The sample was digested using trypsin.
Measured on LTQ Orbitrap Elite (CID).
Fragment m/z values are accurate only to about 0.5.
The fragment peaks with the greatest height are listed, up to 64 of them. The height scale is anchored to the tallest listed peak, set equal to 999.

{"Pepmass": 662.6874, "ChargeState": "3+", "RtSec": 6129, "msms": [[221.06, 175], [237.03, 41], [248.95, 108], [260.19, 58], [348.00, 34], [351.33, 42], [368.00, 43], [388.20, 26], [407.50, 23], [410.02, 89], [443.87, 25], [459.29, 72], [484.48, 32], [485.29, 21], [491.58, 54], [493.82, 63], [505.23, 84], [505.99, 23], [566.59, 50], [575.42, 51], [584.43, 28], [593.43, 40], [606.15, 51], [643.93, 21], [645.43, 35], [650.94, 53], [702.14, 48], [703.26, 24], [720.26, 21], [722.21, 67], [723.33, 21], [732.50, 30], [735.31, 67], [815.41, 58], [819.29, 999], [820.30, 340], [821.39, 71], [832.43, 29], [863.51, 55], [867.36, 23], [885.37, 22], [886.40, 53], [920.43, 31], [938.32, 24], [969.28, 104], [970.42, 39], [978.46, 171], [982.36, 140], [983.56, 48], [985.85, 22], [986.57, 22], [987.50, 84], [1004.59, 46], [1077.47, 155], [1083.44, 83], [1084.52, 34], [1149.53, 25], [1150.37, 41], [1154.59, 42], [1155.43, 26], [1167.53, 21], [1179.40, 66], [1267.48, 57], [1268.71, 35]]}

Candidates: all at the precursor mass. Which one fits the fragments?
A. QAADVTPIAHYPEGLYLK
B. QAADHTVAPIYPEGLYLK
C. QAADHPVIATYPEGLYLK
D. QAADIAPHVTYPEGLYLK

It's C: QAADHPVIATYPEGLYLK. Count the b and y ions that match: 14 for A, 14 for B, 17 for C and 13 for D.

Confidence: high
Peaks accounted for:
260.19 y2
722.21 y6
819.29 y7
410.02 y7++
982.36 y8
491.58 y8++
1083.44 y9
1154.59 y10
1267.48 y11
732.50 y13++
832.43 b8
1167.53 b11
368.00 b4-H2O
702.14 b7-NH3
1150.37 b11-NH3
703.26 b7-NH3 isotope
723.33 y6 isotope
820.30 y7 isotope
1084.52 y9 isotope
1155.43 y10 isotope